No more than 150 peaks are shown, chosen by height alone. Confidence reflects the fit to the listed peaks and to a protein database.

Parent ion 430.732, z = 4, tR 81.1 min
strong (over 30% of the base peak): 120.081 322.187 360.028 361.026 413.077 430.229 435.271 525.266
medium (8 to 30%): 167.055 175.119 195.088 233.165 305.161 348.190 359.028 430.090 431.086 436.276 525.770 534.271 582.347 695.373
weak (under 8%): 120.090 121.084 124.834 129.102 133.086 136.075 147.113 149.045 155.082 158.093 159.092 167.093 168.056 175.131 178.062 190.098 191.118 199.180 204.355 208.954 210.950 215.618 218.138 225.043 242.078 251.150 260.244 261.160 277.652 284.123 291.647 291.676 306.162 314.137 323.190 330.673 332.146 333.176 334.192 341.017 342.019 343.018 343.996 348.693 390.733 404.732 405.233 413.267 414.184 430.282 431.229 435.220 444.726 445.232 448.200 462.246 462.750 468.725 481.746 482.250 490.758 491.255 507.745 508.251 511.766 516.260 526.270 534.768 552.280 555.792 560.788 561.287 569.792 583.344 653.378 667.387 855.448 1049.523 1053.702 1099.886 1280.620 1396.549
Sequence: GHHLHLIDGSAFIFR 0.99
Formula: C80H118N24O19
Monoisotopic mass: 1718.9005 Da
Matched intensity: 57%
Cleavages seen: 13 of 14
Organism: Paracoccus denitrificans
Neutral mass: 1718.899 Da
Stretches of unproven order: G1-H2
Ions assigned:
  120.081 imm. F
  121.084 imm. F 13C
  158.093 y1-NH3
  167.093 a2
  175.119 y1
  195.088 b2
  218.138 y3++
  233.165 int FI-CO
  251.150 int HL
  261.160 int FI
  291.647 b5++
  291.676 y4++
  305.161 y2-NH3
  306.162 y2-NH3 13C
  314.137 b3-H2O
  322.187 y2
  323.190 y2 13C
  332.146 b3
  348.190 b6++
  348.693 b6++ 13C
  404.732 b7++
  405.233 b7++ 13C
  435.271 y3
  436.276 y3 13C
  445.232 b4
  462.246 b8++
  462.750 b8++ 13C
  481.746 b9-H2O++
  482.250 b9-H2O++ 13C
  490.758 b9++
  491.255 b9++ 13C
  525.266 b10-H2O++
  525.770 b10-H2O++ 13C
  526.270 b10-H2O++ 13C2
  534.271 b10++
  534.768 b10++ 13C
  560.788 b11-H2O++
  561.287 b11-H2O++ 13C
  569.792 b11++
  582.347 y4
  653.378 y5
  695.373 b6
  1049.523 b10-H2O

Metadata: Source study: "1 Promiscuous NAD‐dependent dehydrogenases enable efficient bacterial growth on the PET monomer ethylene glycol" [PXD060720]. The sample was taken from Paracoccus denitrificans SD1. Sample details: material: cells. Protease: trypsin. Instrument and fragmentation method: Orbitrap Exploris 480, HCD.